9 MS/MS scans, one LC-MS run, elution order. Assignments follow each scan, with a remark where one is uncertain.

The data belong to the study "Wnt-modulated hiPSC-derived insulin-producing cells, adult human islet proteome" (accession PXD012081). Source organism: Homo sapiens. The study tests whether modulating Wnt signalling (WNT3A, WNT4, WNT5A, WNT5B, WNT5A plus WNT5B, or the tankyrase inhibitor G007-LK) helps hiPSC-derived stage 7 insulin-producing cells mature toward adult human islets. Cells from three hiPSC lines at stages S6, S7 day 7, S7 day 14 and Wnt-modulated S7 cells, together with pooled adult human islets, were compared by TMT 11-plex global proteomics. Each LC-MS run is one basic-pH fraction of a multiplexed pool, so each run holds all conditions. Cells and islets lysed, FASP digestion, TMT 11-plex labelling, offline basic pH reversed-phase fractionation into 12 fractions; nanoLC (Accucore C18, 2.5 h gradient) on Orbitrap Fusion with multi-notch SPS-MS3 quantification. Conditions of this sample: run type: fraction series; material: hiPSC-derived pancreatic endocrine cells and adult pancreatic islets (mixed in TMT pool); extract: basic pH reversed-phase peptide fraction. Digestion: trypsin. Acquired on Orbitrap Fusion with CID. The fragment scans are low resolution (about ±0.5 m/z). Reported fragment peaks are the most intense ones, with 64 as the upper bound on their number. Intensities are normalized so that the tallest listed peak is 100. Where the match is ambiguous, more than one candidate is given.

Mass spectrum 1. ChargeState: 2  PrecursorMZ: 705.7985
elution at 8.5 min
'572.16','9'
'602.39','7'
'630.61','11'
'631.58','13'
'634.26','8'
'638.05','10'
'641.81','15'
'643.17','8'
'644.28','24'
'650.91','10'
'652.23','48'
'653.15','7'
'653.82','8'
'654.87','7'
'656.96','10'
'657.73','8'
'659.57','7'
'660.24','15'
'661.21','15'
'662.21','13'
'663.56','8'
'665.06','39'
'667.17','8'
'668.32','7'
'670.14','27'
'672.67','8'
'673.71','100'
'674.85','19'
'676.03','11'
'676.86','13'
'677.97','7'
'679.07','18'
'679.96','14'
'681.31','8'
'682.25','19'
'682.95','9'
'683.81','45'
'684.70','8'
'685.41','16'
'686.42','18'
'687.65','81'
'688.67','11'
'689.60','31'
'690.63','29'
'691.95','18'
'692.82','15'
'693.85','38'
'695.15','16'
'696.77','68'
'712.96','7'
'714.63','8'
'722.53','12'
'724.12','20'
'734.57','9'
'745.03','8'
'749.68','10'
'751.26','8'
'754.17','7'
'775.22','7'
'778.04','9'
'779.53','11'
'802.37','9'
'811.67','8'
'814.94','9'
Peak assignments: -
Likeliest peptide: no reliable match
Neutral mass: 1409.582 Da

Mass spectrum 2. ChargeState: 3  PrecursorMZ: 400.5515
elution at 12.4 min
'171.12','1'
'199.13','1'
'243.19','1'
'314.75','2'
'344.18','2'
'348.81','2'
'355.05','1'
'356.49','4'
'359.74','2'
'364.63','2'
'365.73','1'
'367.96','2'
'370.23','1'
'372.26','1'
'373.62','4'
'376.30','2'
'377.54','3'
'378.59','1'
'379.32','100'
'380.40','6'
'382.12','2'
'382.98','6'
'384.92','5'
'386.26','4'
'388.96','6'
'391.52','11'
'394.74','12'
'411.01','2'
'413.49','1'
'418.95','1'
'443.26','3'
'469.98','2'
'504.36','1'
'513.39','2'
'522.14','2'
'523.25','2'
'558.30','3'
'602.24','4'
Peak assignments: -
Likeliest peptide: not identified
Neutral mass: 1198.633 Da

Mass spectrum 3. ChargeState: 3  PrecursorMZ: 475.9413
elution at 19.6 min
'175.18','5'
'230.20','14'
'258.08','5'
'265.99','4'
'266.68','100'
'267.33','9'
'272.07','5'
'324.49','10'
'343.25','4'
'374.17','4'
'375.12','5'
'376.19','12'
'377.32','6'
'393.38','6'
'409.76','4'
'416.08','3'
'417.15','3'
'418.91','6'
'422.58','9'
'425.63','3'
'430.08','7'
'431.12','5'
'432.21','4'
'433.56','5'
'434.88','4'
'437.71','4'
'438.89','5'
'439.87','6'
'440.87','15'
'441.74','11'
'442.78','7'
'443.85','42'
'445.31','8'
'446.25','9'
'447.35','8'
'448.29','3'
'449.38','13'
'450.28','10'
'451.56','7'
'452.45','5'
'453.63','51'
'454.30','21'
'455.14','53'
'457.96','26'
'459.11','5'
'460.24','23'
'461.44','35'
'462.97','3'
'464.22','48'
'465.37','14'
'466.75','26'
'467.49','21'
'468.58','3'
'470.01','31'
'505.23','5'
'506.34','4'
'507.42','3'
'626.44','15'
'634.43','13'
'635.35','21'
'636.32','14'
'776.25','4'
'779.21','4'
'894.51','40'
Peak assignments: -
Likeliest peptide: no peptide assigned
Neutral mass: 1424.802 Da

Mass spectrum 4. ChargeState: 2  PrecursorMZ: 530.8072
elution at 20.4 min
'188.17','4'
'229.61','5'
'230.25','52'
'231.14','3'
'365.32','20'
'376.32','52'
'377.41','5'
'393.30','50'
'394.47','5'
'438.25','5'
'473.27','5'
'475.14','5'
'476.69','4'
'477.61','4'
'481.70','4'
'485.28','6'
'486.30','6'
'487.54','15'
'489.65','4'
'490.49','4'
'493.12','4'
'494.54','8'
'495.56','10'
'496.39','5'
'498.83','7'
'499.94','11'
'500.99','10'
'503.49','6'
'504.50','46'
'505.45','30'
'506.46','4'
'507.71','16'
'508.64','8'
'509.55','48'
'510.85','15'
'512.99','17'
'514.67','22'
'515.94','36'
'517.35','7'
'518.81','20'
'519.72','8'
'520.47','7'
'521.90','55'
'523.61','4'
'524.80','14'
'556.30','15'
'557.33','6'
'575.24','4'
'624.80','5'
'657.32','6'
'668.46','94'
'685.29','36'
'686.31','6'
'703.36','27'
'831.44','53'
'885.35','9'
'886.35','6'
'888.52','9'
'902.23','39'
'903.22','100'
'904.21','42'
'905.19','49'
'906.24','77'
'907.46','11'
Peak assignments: -
Likeliest peptide: no peptide assigned
Neutral mass: 1059.600 Da

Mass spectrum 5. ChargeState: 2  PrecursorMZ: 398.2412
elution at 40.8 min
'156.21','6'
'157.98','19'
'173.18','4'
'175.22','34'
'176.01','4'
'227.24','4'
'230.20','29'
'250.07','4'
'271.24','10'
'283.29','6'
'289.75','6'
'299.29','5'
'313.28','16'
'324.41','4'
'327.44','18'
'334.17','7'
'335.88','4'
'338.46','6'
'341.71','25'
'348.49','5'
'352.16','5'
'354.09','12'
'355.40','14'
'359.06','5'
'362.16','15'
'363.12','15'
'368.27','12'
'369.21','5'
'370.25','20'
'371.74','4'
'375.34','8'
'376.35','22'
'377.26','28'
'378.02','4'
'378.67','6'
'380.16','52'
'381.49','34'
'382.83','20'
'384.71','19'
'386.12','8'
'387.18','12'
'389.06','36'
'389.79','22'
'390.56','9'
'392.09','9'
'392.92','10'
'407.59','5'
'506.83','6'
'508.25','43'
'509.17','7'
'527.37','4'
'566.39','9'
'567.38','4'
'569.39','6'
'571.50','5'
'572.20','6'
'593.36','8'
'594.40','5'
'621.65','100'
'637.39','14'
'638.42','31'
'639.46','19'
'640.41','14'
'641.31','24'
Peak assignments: -
Likeliest peptide: unknown
Neutral mass: 794.468 Da

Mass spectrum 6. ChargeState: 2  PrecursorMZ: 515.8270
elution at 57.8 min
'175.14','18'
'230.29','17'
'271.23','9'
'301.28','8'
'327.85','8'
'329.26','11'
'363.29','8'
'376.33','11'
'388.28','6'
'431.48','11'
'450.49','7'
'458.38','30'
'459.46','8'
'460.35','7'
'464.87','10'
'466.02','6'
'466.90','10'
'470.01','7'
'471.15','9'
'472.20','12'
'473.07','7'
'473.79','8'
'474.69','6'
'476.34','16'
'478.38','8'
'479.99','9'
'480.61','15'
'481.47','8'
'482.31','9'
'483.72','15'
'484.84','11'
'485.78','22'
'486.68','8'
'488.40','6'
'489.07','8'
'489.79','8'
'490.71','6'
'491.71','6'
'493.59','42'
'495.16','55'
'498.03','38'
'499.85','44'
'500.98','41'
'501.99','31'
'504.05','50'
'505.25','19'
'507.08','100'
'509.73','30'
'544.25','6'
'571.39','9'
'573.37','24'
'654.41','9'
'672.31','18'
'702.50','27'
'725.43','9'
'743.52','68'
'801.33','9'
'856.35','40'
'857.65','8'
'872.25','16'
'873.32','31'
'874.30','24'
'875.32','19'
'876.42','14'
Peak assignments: 175.14 y1, 573.37 y5, 702.50 y6, 329.26 b1, 458.38 b2, 571.39 b3, 672.31 b4, 743.52 b5, 856.35 b6, 271.23 y2-17, 654.41 b4-18, 725.43 b5-18, 301.28 a1, 507.08 precursor-18^2, 459.46 b2 iso1
Likeliest peptide: [+229.1629]-VELTALR (85%); something else (15%)
Neutral mass: 1029.639 Da | Residues the ladder does not order: none

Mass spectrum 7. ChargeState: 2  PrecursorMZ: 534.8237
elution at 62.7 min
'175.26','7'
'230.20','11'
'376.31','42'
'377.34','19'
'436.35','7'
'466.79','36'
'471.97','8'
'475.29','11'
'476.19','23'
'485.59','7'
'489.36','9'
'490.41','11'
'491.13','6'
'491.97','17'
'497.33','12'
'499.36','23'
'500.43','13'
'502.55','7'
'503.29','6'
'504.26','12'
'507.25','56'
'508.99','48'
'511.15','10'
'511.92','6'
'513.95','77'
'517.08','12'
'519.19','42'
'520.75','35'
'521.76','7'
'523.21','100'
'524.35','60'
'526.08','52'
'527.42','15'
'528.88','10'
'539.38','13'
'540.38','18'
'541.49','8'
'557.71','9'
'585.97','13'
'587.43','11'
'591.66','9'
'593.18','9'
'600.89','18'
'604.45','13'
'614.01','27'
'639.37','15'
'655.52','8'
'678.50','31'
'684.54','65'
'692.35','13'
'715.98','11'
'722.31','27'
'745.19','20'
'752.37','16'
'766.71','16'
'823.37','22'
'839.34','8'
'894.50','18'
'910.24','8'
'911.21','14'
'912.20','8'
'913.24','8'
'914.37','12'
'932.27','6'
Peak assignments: 593.18 y5, 692.35 y6, 476.19 b2, 639.37 b3, 752.37 b4, 823.37 b5, 894.50 b6, 526.08 precursor-18^2
Likeliest peptide: [+229.1629]-FVYIAAR (80%); something else (20%)
Neutral mass: 1067.633 Da

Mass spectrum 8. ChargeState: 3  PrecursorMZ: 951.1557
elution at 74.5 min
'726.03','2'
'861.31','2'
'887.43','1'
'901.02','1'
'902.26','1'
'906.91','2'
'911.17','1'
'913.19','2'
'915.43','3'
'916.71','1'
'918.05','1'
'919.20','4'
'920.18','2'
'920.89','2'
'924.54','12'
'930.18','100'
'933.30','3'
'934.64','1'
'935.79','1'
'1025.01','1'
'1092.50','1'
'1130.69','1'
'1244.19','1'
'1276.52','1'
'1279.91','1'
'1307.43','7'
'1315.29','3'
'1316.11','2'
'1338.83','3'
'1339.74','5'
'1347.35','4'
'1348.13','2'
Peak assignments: -
Likeliest peptide: no peptide assigned
Neutral mass: 2850.445 Da

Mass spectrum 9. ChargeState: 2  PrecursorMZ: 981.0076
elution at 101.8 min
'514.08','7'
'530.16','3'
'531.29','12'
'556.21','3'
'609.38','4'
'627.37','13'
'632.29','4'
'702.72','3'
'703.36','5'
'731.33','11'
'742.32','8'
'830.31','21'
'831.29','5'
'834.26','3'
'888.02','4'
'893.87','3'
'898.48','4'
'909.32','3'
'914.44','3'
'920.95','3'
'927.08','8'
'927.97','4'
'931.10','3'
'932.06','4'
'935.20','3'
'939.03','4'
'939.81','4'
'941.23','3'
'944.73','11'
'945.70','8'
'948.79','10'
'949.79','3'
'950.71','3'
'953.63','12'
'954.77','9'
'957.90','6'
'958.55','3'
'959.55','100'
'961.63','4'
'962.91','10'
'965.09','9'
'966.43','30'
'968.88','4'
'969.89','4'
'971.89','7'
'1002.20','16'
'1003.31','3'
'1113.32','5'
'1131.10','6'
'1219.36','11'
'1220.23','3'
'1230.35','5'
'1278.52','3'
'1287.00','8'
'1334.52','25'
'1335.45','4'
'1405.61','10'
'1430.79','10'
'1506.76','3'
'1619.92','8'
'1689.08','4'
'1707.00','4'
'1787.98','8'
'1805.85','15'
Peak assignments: 1787.98 y15, 632.29 b3, 703.36 b4, 531.29 y5 or b2, 1430.79 b11 or y14
Likeliest peptide: [+42.0106]-MK[+229.1629]TAENIRGTGSDGPR (55%); something else (45%)
Neutral mass: 1960.001 Da